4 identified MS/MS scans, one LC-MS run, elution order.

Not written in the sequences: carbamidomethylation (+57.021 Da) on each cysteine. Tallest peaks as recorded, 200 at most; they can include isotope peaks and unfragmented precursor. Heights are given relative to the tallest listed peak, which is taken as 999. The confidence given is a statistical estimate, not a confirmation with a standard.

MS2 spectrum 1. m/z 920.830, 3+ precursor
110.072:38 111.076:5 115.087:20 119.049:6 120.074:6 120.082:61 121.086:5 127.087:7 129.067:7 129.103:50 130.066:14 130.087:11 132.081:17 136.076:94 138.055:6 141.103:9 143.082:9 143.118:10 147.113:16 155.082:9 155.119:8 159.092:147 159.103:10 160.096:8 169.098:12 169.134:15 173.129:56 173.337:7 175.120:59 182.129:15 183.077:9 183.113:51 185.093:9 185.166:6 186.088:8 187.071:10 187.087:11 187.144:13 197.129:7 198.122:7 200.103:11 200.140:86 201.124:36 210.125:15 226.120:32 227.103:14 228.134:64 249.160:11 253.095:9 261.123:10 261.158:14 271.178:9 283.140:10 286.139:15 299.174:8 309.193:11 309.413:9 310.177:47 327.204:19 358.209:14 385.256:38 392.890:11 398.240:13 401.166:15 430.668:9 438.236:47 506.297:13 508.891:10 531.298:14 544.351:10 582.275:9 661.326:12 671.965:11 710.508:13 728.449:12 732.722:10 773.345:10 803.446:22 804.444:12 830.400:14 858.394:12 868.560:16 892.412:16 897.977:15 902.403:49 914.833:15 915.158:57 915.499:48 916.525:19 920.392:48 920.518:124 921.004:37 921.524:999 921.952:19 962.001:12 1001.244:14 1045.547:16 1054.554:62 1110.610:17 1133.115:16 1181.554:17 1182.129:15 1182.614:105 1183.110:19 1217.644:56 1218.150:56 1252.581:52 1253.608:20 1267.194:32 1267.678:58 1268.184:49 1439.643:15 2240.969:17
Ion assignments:
- 110.07: immonium H
- 111.08: immonium H iso1
- 120.08: immonium F
- 121.09: immonium F iso1
- 129.10: y1-H2O
- 130.09: y1-NH3
- 147.11: y1
- 200.10: AGA internal
- 200.14: a2
- 210.13: b2-H2O
- 228.13: b2
- 261.16: y2
- 283.14: GPQ internal
- 299.17: VAGA internal
- 309.19: b3-H2O
- 310.18: b3-NH3
- 327.20: b3
- 398.24: b4
- 438.24: b5-NH3
- 803.45: y7
- 804.44: y7 iso1
- 897.98: y16 2+
- 914.83: parent-H2O 3+
- 915.16: parent-NH3 3+
- 915.50: parent-NH3 3+ iso1
- 916.53: y8
- 962.00: y17 2+
- 1045.55: y19-NH3 2+
- 1110.61: y10
- 1182.13: y22 2+
- 1217.64: y23 2+
- 1218.15: y23 2+ iso1
- 1267.19: y24 2+
Best hit: QVVAGAQALQLFESHAGHLGPQLFNK - fairly confident, 90%
Monoisotopic mass: 2759.4507 Da
Matched intensity: 25%
Taxon: Homo sapiens

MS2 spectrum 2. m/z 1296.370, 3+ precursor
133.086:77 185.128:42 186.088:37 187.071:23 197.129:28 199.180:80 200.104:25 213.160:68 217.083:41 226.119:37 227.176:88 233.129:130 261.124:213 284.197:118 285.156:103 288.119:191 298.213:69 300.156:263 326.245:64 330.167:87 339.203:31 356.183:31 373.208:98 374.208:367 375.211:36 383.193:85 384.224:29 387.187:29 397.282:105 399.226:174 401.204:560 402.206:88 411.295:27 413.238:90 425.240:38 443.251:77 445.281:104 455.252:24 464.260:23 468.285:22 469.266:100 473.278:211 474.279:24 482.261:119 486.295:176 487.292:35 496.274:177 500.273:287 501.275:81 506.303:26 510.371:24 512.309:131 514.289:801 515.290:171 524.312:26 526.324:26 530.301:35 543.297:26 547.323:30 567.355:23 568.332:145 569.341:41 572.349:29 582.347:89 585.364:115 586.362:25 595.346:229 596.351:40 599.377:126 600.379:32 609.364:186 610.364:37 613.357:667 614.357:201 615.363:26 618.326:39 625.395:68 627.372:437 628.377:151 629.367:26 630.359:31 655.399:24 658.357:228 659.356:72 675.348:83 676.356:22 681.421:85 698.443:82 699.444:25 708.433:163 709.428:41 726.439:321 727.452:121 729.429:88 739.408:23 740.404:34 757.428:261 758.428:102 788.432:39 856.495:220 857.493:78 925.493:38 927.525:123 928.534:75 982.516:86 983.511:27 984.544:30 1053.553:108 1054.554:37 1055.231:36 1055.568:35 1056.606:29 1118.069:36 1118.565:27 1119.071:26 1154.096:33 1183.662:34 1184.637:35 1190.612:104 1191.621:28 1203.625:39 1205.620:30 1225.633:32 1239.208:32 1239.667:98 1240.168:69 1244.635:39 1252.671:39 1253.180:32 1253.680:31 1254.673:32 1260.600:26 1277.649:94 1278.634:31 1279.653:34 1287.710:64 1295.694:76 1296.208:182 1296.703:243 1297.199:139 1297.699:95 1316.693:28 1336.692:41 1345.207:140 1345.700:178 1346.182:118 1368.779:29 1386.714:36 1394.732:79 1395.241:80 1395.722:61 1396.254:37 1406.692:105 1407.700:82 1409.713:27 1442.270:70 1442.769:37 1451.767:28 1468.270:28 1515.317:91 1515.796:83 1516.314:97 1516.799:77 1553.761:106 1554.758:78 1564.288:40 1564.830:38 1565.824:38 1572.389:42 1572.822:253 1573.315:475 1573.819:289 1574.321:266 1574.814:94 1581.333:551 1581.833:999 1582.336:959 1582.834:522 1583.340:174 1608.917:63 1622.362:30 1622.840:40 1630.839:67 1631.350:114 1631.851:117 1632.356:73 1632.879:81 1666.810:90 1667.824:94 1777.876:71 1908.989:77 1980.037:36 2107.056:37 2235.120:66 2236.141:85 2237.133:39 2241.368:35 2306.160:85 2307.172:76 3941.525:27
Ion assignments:
- 199.18: a2
- 200.10: AGA internal
- 227.18: b2
- 284.20: ALV internal
- 285.16: VGQ internal
- 288.12: TDA internal
- 300.16: DAL internal
- 330.17: LTD internal
- 339.20: PQL internal
- 374.21: PYL internal
- 375.21: PYL internal iso1
- 384.22: VGQV internal
- 399.23: DALV internal
- 401.20: LTDA internal
- 402.21: LTDA internal iso1
- 425.24: b4-H2O
- 443.25: b4
- 473.28: LVPY internal
- 474.28: LVPY internal iso1
- 486.30: a5
- 496.27: b5-H2O
- 514.29: b5
- 515.29: b5 iso1
- 530.30: PYLVG internal
- 599.38: a6
- 600.38: a6 iso1
- 609.36: b6-H2O
- 610.36: b6-H2O iso1
- 618.33: y5
- 627.37: b6
- 628.38: b6 iso1
- 658.36: PYLVGQ internal
- 659.36: PYLVGQ internal iso1
- 675.35: y6
- 676.36: y6 iso1
- 698.44: a7
- 699.44: a7 iso1
- 708.43: b7-H2O
- 726.44: b7
- 788.43: y7
- 925.49: y8
- 982.52: y9
- 983.51: y9 iso1
- 1053.55: y10
- 1054.55: y10 iso1
- 1118.07: y21 2+
- 1118.57: y21 2+ iso1
- 1119.07: y21 2+ iso2
- 1190.61: y11
- 1191.62: y11 iso1
- 1252.67: y24 2+
- 1253.18: y24 2+ iso1
- 1253.68: y24 2+ iso2
- 1260.60: y12-NH3
- 1277.65: y12
- 1316.69: y25 2+
- 1336.69: y26-NH3 2+
- 1345.21: y26 2+
- 1345.70: y26 2+ iso1
- 1394.73: y27 2+
- 1395.24: y27 2+ iso1
- 1406.69: y13
- 1407.70: y13 iso1
- 1442.27: y28-H2O 2+
- 1442.77: y28-H2O 2+ iso1
- 1553.76: y14
- 1554.76: y14 iso1
- 1572.82: y30-NH3 2+
- 1573.32: y30-NH3 2+ iso1
- 1573.82: y30-NH3 2+ iso2
- 1574.32: y30-NH3 2+ iso3
- 1581.33: y30 2+
- 1581.83: y30 2+ iso1
- 1582.34: y30 2+ iso2
- 1582.83: y30 2+ iso3
- 1622.36: y31-NH3 2+
- 1777.88: y16-NH3
- 2107.06: y19
- 2235.12: y21
- 2236.14: y21 iso1
- 2237.13: y21 iso2
- 2306.16: y22
- 2307.17: y22 iso1
Best hit: ILTDALVPYLVGQVVAGAQALQLFESHAGHLGPQLFN - confident, 99%
Monoisotopic mass: 3886.0781 Da
Matched intensity: 58%
Taxon: Homo sapiens

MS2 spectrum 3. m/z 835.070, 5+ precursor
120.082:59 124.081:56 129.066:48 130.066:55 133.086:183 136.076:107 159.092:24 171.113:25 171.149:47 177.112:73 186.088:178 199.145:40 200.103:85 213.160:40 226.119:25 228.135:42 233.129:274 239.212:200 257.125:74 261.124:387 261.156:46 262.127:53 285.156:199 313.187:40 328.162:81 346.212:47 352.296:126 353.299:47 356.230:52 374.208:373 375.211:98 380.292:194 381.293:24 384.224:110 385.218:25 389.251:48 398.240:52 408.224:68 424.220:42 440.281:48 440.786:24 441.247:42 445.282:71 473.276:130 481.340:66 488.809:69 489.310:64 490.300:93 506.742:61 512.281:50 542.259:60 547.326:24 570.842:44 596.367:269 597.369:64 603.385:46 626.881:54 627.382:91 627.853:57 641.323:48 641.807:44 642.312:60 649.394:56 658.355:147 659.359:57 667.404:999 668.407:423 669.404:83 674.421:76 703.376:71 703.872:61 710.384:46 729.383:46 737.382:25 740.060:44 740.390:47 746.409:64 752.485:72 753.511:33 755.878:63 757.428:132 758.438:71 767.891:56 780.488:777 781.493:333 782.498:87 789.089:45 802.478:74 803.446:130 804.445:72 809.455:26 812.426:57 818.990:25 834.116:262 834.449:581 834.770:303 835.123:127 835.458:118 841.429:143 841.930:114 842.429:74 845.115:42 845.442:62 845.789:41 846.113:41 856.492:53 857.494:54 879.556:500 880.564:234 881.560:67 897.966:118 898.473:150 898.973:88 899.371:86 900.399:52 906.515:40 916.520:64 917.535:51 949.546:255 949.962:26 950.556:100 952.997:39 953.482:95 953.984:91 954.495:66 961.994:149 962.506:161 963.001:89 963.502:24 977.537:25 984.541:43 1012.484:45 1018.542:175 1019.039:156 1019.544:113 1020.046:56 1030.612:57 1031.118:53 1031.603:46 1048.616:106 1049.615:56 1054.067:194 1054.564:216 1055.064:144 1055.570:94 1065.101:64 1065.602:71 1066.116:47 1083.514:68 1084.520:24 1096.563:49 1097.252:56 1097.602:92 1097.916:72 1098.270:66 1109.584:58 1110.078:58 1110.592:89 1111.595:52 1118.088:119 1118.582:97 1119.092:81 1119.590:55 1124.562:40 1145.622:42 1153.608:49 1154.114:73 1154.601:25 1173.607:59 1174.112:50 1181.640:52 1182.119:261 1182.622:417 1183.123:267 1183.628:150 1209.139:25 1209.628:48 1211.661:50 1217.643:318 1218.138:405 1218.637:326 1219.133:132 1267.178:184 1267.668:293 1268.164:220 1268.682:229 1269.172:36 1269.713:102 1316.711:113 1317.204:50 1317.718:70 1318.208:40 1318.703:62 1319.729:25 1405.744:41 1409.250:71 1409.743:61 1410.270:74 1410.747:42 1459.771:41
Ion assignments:
- 120.08: immonium F
- 136.08: immonium Y
- 200.10: AGA internal
- 228.14: VAG internal
- 257.13: GAQ internal
- 261.16: y2
- 285.16: VGQ internal
- 313.19: QAL internal
- 328.16: AGAQ internal
- 374.21: PYL internal
- 375.21: PYL internal iso1
- 384.22: VGQV internal
- 398.24: LVGQ internal
- 408.22: y3
- 441.25: QALQ internal
- 473.28: LVPY internal
- 490.30: b9 2+
- 658.36: PYLVGQ internal
- 659.36: PYLVGQ internal iso1
- 703.38: y13 2+
- 703.87: y13 2+ iso1
- 729.38: y6-NH3
- 746.41: y6
- 767.89: y14 2+
- 803.45: y7
- 804.45: y7 iso1
- 841.43: y15 2+
- 841.93: y15 2+ iso1
- 842.43: y15 2+ iso2
- 845.12: y24 3+
- 845.44: y24 3+ iso1
- 897.97: y16 2+
- 898.47: y16 2+ iso1
- 898.97: y16 2+ iso2
- 916.52: y8
- 953.00: y17-H2O 2+
- 953.48: y17-NH3 2+
- 953.98: y17-NH3 2+ iso1
- 961.99: y17 2+
- 1018.54: y18 2+
- 1019.04: y18 2+ iso1
- 1019.54: y18 2+ iso2
- 1020.05: y18 2+ iso3
- 1054.07: y19 2+
- 1054.56: y19 2+ iso1
- 1055.06: y19 2+ iso2
- 1055.57: y19 2+ iso3
- 1097.25: y31 3+
- 1109.58: y20-NH3 2+
- 1110.08: y20-NH3 2+ iso1
- 1110.59: y10
- 1111.60: y10 iso1
- 1118.09: y20 2+
- 1118.58: y20 2+ iso1
- 1119.09: y20 2+ iso2
- 1119.59: y20 2+ iso3
- 1153.61: y21 2+
- 1154.11: y21 2+ iso1
- 1173.61: y22-NH3 2+
- 1174.11: y22-NH3 2+ iso1
- 1181.64: y11
- 1182.12: y22 2+
- 1182.62: y22 2+ iso1
- 1183.12: y22 2+ iso2
- 1183.63: y22 2+ iso3
- 1209.14: y23-NH3 2+
- 1217.64: y23 2+
- 1218.14: y23 2+ iso1
- 1218.64: y23 2+ iso2
- 1219.13: y23 2+ iso3
- 1267.18: y24 2+
- 1316.71: y25 2+
- 1317.20: y25 2+ iso1
- 1405.74: y13
- 1409.25: y27 2+
- 1409.74: y27 2+ iso1
Best hit: RILTDALVPYLVGQVVAGAQALQLFESHAGHLGPQLFNK - fairly confident, 90%
Monoisotopic mass: 4170.2742 Da
Matched intensity: 40%
Taxon: Homo sapiens

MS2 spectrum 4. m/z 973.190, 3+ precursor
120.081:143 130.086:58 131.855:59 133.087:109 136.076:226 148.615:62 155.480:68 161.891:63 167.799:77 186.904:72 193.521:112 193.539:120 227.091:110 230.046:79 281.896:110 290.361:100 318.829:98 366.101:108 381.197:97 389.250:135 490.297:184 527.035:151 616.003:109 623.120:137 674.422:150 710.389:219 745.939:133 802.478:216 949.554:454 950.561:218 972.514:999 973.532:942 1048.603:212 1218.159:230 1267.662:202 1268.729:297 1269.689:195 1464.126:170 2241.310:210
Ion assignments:
- 120.08: immonium F
- 136.08: immonium Y
- 389.25: y3
- 490.30: y4
- 674.42: y6
- 802.48: y7
- 949.55: y8
- 950.56: y8 iso1
- 1048.60: y9
Best hit: (+42.01)-LERLRDPEVVASELGYVFQAITLTR - fairly confident, 90%
Monoisotopic mass: 2916.5709 Da
Matched intensity: 26%
Taxon: Homo sapiens

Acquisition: Species: Homo sapiens. Fragmentation was carried out by HCD.